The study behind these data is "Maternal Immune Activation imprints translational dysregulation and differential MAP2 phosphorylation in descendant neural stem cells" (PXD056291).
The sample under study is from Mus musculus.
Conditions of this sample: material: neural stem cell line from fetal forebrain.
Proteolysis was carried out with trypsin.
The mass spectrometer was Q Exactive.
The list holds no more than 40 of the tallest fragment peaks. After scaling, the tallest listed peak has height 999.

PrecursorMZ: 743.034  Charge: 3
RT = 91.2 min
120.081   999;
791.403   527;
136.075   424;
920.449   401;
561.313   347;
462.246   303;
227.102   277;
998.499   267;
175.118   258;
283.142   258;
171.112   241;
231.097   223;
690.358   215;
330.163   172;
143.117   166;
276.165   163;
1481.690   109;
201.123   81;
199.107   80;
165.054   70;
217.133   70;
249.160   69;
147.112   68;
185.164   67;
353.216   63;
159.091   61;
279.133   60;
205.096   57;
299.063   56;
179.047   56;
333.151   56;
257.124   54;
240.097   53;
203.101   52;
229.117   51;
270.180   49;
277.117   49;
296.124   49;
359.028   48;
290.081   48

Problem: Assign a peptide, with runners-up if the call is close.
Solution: GLVTEVFPESTFETEVWTR
Assignment confidence: firm, 99%
Other possibilities: none

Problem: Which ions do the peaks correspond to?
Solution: y1 = 175.118 | y2 = 276.165 | y3 = 462.246 | y4 = 561.313 | y5 = 690.358 | y6 = 791.403 | y7 = 920.449 | y12 = 1481.690 | b2 = 171.112 | b3 = 270.180 | b4-18 = 353.216 | a2 = 143.117 | int(PE-28) = 199.107 | int(VT) = 201.123 | int(TE-28) = 203.101 | int(PE) = 227.102 | int(EV) = 229.117 | int(TE) = 231.097 | int(FE) = 277.117 | int(VTE) = 330.163 | imm. F = 120.081 | imm. W = 159.091

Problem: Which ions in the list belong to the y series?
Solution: y1, y2, y3, y4, y5, y6, y7 and y12.